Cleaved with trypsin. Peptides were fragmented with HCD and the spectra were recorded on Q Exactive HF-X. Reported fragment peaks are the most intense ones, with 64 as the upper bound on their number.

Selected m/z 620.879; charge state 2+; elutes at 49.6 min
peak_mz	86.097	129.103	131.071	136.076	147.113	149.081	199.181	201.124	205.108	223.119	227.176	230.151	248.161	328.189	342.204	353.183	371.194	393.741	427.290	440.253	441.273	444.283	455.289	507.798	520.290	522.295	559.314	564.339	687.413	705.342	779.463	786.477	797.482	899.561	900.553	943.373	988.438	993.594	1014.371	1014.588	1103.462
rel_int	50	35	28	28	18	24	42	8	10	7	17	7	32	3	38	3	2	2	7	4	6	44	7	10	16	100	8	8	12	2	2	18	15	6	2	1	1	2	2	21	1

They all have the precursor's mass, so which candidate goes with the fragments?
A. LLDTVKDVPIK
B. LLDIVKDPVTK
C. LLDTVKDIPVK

B, peptide LLDIVKDPVTK.

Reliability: 0.99
Ion assignments: {"86.10": "Imm-L/I", "129.10": "y1-18", "147.11": "y1", "199.18": "a2", "201.12": "internal-VT", "227.18": "b2", "230.15": "y2-18", "248.16": "y2", "328.19": "internal-DIV", "342.20": "b3", "393.74": "y7^2", "427.29": "a4", "440.25": "internal-VKDP", "441.27": "internal-LDIV", "444.28": "y4", "455.29": "b4", "507.80": "y9^2", "559.31": "y5", "564.34": "y10^2", "687.41": "y6", "779.46": "b7-18", "786.48": "y7", "797.48": "b7", "899.56": "y8", "993.59": "b9", "1014.59": "y9"}